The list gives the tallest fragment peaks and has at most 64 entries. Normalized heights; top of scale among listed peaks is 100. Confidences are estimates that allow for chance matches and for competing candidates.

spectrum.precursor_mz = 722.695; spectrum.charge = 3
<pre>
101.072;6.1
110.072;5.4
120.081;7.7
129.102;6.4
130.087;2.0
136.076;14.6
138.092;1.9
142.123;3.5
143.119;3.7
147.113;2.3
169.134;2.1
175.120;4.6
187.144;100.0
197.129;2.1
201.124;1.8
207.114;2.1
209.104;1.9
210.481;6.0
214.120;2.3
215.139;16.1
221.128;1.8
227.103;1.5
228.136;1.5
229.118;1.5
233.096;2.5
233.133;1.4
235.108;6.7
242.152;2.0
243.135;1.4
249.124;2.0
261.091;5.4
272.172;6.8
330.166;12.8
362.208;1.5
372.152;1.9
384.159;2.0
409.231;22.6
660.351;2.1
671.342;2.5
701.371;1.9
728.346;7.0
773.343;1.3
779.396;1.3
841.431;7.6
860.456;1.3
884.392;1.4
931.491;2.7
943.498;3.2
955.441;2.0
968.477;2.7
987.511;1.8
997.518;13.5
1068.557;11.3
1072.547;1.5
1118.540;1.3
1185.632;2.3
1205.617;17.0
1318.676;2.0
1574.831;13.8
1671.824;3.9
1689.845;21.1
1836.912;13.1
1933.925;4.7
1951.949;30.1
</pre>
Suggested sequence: TIDFN(deam)GQALHAGVLGFDHPR [moderate]
Peak identities: 101.07 imm(Q); 110.07 imm(H); 120.08 imm(F); 175.12 y1; 187.14 a2; 197.13 b2-H2O; 201.12 internal-ID-CO; 209.10 internal-HA; 215.14 b2; 228.14 internal-AGV; 229.12 internal-ID; 272.17 y2; 330.17 b3; 372.15 internal-N(deam)GQA; 409.23 y3; 728.35 y6; 779.40 y15-NH3++; 841.43 y7; 997.52 y9; 1068.56 y10; 1205.62 y11; 1574.83 y15; 1671.82 y16-H2O; 1689.85 y16; 1836.91 y17; 1933.93 y18-H2O; 1951.95 y18

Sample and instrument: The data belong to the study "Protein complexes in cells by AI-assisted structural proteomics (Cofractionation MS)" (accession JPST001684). Species: Bacillus subtilis subsp. subtilis str. 168. Conditions of this sample: strain: 168. enzyme=trypsin. Data were collected on Q Exactive.